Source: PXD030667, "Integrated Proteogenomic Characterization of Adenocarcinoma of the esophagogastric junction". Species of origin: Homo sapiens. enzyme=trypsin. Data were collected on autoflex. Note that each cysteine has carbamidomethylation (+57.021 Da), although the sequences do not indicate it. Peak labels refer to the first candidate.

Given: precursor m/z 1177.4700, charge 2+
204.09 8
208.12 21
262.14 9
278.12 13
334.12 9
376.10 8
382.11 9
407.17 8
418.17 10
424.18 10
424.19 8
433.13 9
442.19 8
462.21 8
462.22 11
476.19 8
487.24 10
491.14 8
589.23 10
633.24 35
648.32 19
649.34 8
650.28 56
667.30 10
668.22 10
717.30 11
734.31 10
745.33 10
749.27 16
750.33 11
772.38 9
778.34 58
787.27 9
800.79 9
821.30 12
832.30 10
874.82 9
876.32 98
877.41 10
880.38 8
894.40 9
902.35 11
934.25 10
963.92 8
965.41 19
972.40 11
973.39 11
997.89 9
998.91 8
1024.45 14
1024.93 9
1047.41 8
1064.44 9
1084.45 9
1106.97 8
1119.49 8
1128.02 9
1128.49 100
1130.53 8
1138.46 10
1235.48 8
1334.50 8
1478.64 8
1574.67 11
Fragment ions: 262.14 y2, 462.22 y4, 648.32 y6, 965.41 y9, 1478.64 y14, 376.10 b3, 633.24 b5, 876.32 b7, 973.39 b8, 745.33 y7-H2O, 1024.45 y19-H3PO4 2+, 1064.44 y19-H2O 2+, 278.12 b3-H3PO4, 407.17 b4-H3PO4, 650.28 b6-H3PO4, 778.34 b7-H3PO4, 1128.49 p-H3PO4 2+
Sequences that fit:
1. AHS[+79.9663]EKDQPPFGDSDDSVEADK [99%]
Formula: C94H141N26O43P
Backbone bonds with an ion: 8 of 20
From protein: Mediator of DNA damage checkpoint protein 1 (MDC1, Q14676)
Residues: 483-503
Residues the ladder does not order: A1-S3, E4-K5, D6-Q7, P9-D12, S13-D15, S16-V17, E18-A19, D20-K21